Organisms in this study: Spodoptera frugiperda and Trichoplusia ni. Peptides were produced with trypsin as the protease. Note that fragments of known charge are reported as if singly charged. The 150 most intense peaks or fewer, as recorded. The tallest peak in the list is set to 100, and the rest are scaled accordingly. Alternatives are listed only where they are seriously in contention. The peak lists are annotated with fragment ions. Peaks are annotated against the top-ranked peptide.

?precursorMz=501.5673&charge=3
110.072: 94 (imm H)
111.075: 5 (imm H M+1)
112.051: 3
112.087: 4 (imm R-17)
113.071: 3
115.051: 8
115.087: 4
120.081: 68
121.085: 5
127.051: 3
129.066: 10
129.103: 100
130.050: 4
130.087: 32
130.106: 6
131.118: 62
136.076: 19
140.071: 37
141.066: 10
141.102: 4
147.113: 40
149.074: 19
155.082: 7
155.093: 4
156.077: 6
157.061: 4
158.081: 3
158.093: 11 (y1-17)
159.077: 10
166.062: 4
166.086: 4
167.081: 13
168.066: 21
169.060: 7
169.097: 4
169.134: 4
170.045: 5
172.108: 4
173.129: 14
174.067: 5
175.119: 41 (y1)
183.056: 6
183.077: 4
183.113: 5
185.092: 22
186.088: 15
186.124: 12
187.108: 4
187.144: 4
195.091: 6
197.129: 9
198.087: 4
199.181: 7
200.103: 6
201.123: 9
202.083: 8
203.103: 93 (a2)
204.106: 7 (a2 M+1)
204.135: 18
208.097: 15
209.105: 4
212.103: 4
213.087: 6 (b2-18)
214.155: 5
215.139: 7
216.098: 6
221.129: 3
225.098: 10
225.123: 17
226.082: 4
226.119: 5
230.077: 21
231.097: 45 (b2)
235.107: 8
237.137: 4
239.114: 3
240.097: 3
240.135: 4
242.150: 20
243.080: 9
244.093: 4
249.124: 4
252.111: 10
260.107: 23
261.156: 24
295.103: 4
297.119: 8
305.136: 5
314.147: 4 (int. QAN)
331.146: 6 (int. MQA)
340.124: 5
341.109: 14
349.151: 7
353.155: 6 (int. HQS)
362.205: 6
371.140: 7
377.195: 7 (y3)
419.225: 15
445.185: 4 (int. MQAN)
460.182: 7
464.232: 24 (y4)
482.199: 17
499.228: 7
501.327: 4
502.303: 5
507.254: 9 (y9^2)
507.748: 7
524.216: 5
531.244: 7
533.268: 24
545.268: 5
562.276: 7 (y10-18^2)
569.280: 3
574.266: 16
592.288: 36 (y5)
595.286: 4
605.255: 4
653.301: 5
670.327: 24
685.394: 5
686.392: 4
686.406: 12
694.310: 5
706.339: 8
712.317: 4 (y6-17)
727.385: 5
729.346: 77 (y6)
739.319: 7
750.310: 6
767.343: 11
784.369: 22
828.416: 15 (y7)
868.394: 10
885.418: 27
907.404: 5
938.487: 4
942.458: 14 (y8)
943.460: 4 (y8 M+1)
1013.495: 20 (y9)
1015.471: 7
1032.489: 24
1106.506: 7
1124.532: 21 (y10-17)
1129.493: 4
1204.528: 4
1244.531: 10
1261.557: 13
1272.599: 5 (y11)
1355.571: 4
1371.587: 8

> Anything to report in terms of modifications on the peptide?
No modification to report.

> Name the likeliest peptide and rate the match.
TEMQANVHQSAMR
Probability: 99%

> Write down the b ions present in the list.
b2.